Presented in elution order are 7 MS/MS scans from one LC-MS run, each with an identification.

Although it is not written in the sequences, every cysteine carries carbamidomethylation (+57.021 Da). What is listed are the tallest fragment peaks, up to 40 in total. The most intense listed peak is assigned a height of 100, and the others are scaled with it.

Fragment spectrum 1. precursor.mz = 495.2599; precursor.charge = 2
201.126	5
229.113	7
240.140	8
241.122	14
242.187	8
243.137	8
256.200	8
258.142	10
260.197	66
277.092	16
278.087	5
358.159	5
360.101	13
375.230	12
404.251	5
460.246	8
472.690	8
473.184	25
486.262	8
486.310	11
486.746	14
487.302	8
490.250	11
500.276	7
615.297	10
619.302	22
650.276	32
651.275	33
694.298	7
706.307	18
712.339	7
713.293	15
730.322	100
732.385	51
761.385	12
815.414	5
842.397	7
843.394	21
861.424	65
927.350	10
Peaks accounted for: [(241.122, "b2-NH3"), (242.187, "y2-H2O"), (258.142, "b2"), (260.197, "y2"), (358.159, "LED internal"), (375.230, "y3"), (473.184, "LEDD internal"), (486.262, "parent-H2O^2"), (486.746, "parent-NH3^2"), (490.250, "y4"), (500.276, "b4"), (615.297, "b5"), (619.302, "y5"), (713.293, "b6-NH3"), (730.322, "b6"), (732.385, "y6"), (815.414, "a7"), (843.394, "b7"), (861.424, "y7")]
Possible sequences:
#1 KELEDDIK - confident, 99%
Share of listed intensity explained: 66%; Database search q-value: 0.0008

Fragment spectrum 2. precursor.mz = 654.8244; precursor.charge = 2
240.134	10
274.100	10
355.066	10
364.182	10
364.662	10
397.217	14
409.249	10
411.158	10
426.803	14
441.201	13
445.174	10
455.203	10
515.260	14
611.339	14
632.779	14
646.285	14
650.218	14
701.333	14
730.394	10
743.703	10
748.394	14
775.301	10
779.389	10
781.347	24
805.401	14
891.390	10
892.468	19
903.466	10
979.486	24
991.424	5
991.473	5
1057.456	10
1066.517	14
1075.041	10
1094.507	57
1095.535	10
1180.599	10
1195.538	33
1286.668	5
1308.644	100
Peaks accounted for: [(515.260, "HTLY internal"), (611.339, "y5"), (730.394, "y6-H2O"), (748.394, "y6"), (781.347, "b8-H2O"), (892.468, "y8"), (979.486, "y9"), (1094.507, "y10"), (1195.538, "y11"), (1308.644, "parent")]
Possible sequences:
#1 ITDSSGHTLYSK - confident, 99%
Share of listed intensity explained: 50%; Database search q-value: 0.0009

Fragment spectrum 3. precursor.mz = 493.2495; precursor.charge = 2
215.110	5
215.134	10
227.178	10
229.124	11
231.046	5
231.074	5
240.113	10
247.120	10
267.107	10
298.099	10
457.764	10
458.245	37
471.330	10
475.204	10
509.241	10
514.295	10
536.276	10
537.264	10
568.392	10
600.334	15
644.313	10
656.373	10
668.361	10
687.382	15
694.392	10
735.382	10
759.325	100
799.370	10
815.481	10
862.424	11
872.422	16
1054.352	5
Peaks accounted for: [(227.178, "b2"), (458.245, "y4"), (759.325, "y7"), (872.422, "y8")]
Possible sequences:
#1 IIGEDPGER - probable, 90%
Share of listed intensity explained: 37%; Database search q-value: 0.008

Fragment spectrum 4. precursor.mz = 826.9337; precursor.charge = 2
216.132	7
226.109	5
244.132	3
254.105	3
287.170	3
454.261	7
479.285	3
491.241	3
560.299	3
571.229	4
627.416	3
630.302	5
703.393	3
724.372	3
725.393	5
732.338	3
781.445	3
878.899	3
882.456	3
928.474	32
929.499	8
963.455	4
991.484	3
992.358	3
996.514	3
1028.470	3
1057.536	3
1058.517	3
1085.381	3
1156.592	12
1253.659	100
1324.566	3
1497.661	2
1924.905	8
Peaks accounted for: [(244.132, "a3"), (703.393, "y7"), (725.393, "b7"), (928.474, "y9"), (1057.536, "y10"), (1156.592, "y11"), (1253.659, "y12")]
Possible sequences:
#1 [Acetyl]-AASKPVEPQSGSSLPR - probable, 90%
Share of listed intensity explained: 59%; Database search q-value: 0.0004

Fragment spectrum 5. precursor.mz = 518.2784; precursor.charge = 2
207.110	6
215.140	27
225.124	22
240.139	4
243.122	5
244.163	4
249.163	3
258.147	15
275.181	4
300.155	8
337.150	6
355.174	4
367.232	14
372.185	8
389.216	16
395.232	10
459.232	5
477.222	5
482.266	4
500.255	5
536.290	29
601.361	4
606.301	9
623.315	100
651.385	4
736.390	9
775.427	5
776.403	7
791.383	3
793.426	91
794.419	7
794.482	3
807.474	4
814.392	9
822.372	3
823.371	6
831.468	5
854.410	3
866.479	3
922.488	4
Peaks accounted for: [(215.140, "a2"), (225.124, "b2-H2O"), (258.147, "y2-NH3"), (300.155, "b3"), (372.185, "y3-NH3"), (389.216, "y3"), (395.232, "b4-H2O"), (482.266, "b5-H2O"), (536.290, "y4"), (623.315, "y5"), (736.390, "y6"), (776.403, "y7-NH3"), (793.426, "y7")]
Possible sequences:
#1 ELGLSFNQK - confident, 99%
Share of listed intensity explained: 71%; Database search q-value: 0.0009

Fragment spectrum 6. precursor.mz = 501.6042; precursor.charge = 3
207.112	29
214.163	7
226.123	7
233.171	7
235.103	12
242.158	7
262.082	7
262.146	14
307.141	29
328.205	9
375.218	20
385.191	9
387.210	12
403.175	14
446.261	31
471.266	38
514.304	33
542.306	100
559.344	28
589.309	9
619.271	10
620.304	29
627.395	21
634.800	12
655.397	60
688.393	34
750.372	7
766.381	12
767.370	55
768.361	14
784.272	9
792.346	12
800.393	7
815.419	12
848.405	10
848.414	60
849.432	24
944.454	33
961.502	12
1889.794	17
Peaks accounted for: [(375.218, "y3"), (446.261, "y4"), (471.266, "b5"), (542.306, "b6"), (559.344, "y5"), (627.395, "a7"), (655.397, "b7"), (688.393, "y6"), (815.419, "b8"), (848.414, "y7"), (944.454, "b9"), (961.502, "y8")]
Possible sequences:
#1 RVSAGALCELALDK - confident, 99%
Share of listed intensity explained: 51%; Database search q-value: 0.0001

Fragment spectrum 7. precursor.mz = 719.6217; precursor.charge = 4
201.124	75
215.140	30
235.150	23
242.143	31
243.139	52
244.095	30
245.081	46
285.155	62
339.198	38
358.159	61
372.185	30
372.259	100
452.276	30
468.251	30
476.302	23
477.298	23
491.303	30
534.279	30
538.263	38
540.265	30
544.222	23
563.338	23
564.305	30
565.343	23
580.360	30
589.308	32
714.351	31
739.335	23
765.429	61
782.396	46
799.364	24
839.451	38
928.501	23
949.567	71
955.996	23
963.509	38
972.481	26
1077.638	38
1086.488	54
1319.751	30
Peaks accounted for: [(201.124, "b2"), (339.198, "b4-H2O"), (358.159, "LED internal"), (372.259, "y3"), (563.338, "y5-NH3"), (580.360, "y5"), (765.429, "y7"), (782.396, "y14^2"), (949.567, "y9"), (1086.488, "b10"), (1319.751, "y12")]
Possible sequences:
#1 LSVGLEDEQDIIEDLEQALNAAHPKK - probable, 90%
Share of listed intensity explained: 39%; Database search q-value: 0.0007

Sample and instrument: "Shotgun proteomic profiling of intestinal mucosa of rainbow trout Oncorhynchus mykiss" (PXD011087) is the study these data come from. The sample originates from Oncorhynchus mykiss. Recorded for this sample: material: posterior intestinal mucosa; treatment: Yersinia ruckeri biotype 1 (CSF007-82) bath exposure; time: 3 days post exposure; extract: FASP tryptic digest. The protease here was trypsin. MS used: TripleTOF 5600.